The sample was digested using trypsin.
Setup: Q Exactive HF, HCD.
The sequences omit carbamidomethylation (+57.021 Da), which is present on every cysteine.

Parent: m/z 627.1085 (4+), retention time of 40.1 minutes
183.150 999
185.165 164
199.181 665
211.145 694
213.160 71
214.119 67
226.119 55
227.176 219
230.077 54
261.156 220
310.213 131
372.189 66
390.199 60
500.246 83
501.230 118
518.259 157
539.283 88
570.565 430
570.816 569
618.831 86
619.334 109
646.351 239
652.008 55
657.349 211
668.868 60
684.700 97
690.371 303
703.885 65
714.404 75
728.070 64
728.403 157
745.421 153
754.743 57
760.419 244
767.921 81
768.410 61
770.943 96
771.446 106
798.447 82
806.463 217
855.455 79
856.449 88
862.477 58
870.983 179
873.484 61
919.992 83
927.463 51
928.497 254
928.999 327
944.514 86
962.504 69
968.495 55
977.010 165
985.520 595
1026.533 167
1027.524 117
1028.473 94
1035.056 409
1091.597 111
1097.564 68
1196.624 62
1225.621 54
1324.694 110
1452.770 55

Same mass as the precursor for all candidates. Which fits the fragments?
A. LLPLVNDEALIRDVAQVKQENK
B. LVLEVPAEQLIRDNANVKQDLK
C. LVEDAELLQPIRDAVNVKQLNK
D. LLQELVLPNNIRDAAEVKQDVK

Option: A; peptide: LLPLVNDEALIRDVAQVKQENK. Looking at matched b and y ions, we get 21 for A, 1 for B, 2 for C and 2 for D.

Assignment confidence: 0.99
Matched peaks: internal LP-CO (183.150), internal LP (211.145), a(2) (199.181), y(17)^2+ (985.520), y(20)^4+ iso1 (570.816), y(20)^4+ (570.565), y(18)^2+ (1035.056), y(16)^2+ iso1 (928.999), y(18)^3+ (690.371), y(16)^2+ (928.497), y(20)^3+ (760.419), y(5) (646.351), y(2) (261.156), b(2) (227.176), y(14)^2+ (806.463), y(17)^3+ (657.349), y(15)^2+ (870.983), y(18)-NH3^2+ (1026.533), y(17)-NH3^2+ (977.010), internal LV-CO (185.165), y(6)-NH3 (728.403), y(4) (518.259), y(6) (745.421), internal PLV (310.213), y(4)-NH3 (501.230), y(19)^2+ (1091.597), y(16)^3+ (619.334), y(13)^2+ iso1 (771.446), y(13)^2+ (770.943), internal PLVND (539.283), y(7)-NH3 (856.449), y(8) (944.514), y(4)-H2O (500.246), y(16)-NH3^2+ (919.992), y(12)^2+ (714.404), internal LV (213.160), internal VN (214.119), y(3)-H2O (372.189), y(19)^3+ (728.070), y(7) (873.484), y(3) (390.199), y(15)-NH3^2+ (862.477), internal ND (230.077)